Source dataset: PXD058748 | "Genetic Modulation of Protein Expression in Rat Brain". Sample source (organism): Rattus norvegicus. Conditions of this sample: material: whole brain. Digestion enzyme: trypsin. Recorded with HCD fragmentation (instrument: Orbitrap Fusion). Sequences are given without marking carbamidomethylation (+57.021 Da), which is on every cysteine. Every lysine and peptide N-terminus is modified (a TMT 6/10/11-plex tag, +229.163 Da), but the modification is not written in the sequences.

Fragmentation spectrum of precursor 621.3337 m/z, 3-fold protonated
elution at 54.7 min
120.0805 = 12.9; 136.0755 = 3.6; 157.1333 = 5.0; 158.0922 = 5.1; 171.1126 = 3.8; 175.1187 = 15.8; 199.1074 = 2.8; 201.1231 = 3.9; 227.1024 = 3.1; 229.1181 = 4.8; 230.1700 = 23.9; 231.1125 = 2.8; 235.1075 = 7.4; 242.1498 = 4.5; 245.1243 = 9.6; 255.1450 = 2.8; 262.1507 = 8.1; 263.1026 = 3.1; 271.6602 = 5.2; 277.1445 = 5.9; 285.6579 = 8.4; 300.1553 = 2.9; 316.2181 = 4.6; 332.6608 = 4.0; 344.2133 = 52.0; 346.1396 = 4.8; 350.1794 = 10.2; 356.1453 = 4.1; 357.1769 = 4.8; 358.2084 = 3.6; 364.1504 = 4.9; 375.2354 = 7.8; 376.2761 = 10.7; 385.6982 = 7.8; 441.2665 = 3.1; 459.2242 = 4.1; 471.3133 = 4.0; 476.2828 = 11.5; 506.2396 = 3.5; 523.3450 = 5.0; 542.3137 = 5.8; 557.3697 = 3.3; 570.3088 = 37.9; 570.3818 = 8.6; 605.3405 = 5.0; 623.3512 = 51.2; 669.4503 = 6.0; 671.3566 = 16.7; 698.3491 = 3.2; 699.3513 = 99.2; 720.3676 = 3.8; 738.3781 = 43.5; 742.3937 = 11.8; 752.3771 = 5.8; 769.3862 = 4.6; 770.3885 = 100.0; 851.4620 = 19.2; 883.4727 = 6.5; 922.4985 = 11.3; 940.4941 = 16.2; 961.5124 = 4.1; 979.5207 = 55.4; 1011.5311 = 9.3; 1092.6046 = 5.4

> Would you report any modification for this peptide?
None.

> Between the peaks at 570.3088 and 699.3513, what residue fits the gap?
The separation is 129.0425, consistent with glutamate (E) at residue mass 129.0426.

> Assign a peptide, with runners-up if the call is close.
* NPEEAIGALDFTLSR: 99%

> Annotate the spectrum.
175.12 y1, 262.15 y2, 375.24 y3, 476.28 y4, 623.35 y5, 738.38 y6, 851.46 y7, 922.50 y8, 979.52 y9, 1092.60 y10, 344.21 b1, 441.27 b2, 570.31 b3, 699.35 b4, 770.39 b5, 883.47 b6, 940.49 b7, 1011.53 b8, 158.09 y1-NH3, 245.12 y2-NH3, 358.21 y3-NH3, 605.34 y5-H2O, 720.37 y6-H2O, 961.51 y9-H2O, 752.38 b5-H2O, 316.22 a1, 542.31 a3, 671.36 a4, 742.39 a5, 171.11 internal IG, 199.11 internal PE-CO, 201.12 internal LS, 227.10 internal PE, 229.12 internal LD, 235.11 internal DF-CO, 242.15 internal AIG, 263.10 internal DF, 300.16 internal ALD, 346.14 internal DFT-H2O, 356.15 internal PEE, 357.18 internal GALD, 364.15 internal DFT, 120.08 imm(F), 230.17 whole tag

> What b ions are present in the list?
b1, b2, b3, b4, b5, b6, b7 and b8.

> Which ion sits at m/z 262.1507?
m/z 262.1507 is assigned as y2, that is, the last 2 residues (SR), charge 1+.

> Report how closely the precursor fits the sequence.
Calculated m/z: 621.3334; error: +0.4 ppm.

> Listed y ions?
y1, y2, y3, y4, y5, y6, y7, y8, y9 and y10.